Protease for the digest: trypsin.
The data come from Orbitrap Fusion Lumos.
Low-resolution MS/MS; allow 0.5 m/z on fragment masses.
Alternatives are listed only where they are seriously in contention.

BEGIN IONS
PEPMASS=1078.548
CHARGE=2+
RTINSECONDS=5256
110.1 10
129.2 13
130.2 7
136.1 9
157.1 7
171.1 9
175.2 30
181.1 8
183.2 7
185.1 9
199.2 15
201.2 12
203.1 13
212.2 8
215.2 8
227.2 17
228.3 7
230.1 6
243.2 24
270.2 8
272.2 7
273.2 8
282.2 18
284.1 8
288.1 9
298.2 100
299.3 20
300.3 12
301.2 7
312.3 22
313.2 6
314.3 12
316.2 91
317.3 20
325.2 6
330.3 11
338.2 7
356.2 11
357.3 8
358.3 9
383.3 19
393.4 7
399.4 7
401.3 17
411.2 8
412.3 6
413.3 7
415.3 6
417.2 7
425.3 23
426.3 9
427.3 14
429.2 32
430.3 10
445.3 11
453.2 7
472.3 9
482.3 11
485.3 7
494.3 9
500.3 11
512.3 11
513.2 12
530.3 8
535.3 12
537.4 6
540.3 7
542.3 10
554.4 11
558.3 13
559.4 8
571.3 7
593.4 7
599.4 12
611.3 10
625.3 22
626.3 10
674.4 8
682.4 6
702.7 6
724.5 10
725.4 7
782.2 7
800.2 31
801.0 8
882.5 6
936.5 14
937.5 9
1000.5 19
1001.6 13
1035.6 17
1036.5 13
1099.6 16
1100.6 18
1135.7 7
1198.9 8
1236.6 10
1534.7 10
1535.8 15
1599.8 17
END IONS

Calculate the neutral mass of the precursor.
Taking the proton mass 1.00728 off the m/z and then multiplying by 2 gives 2155.081 Da.

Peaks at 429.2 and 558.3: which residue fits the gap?
The match is glutamate (E): gap 129.1, residue mass 129.0.

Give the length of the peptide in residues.
A total of 19 residues.

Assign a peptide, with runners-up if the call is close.
DSLLEPTTTVVEM[Oxidation]VAELHR
How sure: 0.99

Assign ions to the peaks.
175.2 [y1], 312.3 [y2], 425.3 [y3], 554.4 [y4], 625.3 [y5], 724.5 [y6], 1000.5 [y8], 1099.6 [y9], 800.2 [y14^2+], 203.1 [b2], 316.2 [b3], 429.2 [b4], 558.3 [b5], 157.1 [y1-H2O], 537.4 [y4-NH3], 185.1 [b2-H2O], 298.2 [b3-H2O], 411.2 [b4-H2O], 540.3 [b5-H2O], 288.1 [a3], 401.3 [a4], 530.3 [a5], 110.1 [Imm-H], 426.3 [y3 M+1], 430.3 [b4 M+1], 626.3 [y5 M+1], 1001.6 [y8 M+1]

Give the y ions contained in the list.
y1, y2, y3, y4, y5, y6, y8, y9 and y14.

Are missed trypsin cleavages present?
Zero missed sites.

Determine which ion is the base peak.
m/z: 298.2 | Ion: b3-H2O | Description: the first 3 residues (DSL), charge 1+ after loss of water

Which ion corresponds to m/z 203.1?
m/z 203.1 is b2: the first 2 residues (DS), charge 1+.